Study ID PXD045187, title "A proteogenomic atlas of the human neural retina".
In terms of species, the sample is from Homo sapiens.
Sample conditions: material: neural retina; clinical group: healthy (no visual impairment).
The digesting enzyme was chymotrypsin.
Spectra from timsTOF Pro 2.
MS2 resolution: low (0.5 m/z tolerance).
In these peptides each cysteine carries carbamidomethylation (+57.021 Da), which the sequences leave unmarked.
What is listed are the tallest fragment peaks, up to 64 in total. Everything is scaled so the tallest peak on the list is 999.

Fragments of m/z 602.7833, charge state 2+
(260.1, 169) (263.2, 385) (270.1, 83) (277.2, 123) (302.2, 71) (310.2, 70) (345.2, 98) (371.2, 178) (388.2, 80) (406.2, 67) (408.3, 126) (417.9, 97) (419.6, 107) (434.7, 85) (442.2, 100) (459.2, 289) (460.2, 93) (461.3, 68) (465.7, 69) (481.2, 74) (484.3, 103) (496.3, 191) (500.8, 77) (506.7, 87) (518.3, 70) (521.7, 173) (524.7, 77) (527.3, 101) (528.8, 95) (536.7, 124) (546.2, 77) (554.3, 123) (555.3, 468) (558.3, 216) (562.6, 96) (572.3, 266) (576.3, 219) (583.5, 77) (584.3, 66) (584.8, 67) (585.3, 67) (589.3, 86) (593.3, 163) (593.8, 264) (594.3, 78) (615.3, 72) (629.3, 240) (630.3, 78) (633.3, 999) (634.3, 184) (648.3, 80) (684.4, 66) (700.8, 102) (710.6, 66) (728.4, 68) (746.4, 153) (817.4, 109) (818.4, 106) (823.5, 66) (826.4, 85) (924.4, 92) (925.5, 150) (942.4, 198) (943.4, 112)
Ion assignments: y6 633.3, b6-NH3 555.3, y2 263.2, b5 459.2, b6 572.3, p-H2O(2+) 593.8, b7 629.3, y5 576.3, y5-H2O 558.3, b10 942.4, y6 13C 634.3, b4-NH3 371.2, b3 260.1, y7 746.4, b10-NH3 925.5, b6-H2O 554.3, b10 13C 943.4, y8 817.4, b5-NH3 442.2, b5 13C 460.2, b10-H2O 924.4, b4 388.2, b7 13C 630.3, y6-H2O 615.3, y7-H2O 728.4, b9-H2O 823.5
Likeliest peptide: GMAQALGPDTPF
Match confidence: 99%
Formula: C53H81N13O17S | Monoisotopic mass: 1203.5594 Da | Precursor error: -6.1 ppm | Backbone bonds with an ion: 6 of 11 | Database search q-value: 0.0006 | Source protein: RuvB-like 2 (RUVBL2, Q9Y230) | Position in protein: 89-100 | Species: Homo sapiens | Neutral mass: 1203.552 Da